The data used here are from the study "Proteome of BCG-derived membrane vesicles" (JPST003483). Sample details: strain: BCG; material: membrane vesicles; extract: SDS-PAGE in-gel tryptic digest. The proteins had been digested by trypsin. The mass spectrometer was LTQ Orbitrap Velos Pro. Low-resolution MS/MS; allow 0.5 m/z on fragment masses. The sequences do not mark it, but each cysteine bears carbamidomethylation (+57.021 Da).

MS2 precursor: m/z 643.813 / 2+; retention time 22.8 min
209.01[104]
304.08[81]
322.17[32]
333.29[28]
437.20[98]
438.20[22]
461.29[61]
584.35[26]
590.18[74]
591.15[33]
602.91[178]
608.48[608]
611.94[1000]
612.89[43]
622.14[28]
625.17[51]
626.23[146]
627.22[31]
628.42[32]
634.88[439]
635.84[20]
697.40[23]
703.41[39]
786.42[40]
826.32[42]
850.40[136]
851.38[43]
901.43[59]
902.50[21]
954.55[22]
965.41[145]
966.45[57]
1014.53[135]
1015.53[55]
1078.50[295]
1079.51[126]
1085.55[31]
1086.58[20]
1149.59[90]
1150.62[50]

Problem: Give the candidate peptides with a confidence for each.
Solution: HALDM[Oxidation]LEQTGR [very strong, 99%]

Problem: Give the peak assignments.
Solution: 333.29 y(3) +TGR | 461.29 y(4) +Q | 590.18 y(5) +E | 703.41 y(6) +L | 850.40 y(7) +M[Oxidation] | 965.41 y(8) +D | 1078.50 y(9) +L | 1149.59 y(10) +A | 209.01 b(2) +HA | 322.17 b(3) +L | 437.20 b(4) +D | 584.35 b(5) +M[Oxidation] | 697.40 b(6) +L | 826.32 b(7) +E | 954.55 b(8) +Q | 304.08 b(3)-H2O | 634.88 prec-H2O(2+) | 438.20 b(4) isotope | 591.15 y(5) isotope | 851.38 y(7) isotope | 966.45 y(8) isotope | 1079.51 y(9) isotope | 1150.62 y(10) isotope

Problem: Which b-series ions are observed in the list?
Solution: b2, b3, b4, b5, b6, b7 and b8.

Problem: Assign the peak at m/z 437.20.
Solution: For m/z 437.20, the assignment is b(4): the first 4 residues (HALD), charge 1+.

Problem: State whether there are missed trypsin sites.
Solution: Missed sites: 0.

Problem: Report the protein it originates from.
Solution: Serine/threonine-protein kinase PknA (pknA, P9WI83), residues 117 to 127.